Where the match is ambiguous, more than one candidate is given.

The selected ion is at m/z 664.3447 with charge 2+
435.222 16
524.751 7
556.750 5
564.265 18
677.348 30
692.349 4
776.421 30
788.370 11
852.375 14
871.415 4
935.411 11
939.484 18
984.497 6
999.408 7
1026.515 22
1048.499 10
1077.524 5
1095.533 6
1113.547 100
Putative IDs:
#1 TLSSYVIEGGSSK (confidence 99%)
Modified residues: none; Formula: C57H94N14O22; Monoisotopic mass: 1326.6667 Da; Precursor error: +6.1 ppm; Matched intensity: 74%; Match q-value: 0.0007; Order not fixed by the main ion series: T1-L2, G9-K13
Peak annotations: 435.222 (y5+), 564.265 (y6+), 677.348 (y7+), 776.421 (y8+), 939.484 (y9+), 1026.515 (y10+), 1095.533 (y11-H2O+), 1113.547 (y11+)

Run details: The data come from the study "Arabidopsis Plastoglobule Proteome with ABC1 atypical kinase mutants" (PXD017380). The sample under study is from Arabidopsis thaliana. Experimental condition: strain: Col-0; time: 2.5 weeks growth; medium: soil, 16 hour photoperiod. Protease used: trypsin. The data come from Q Exactive.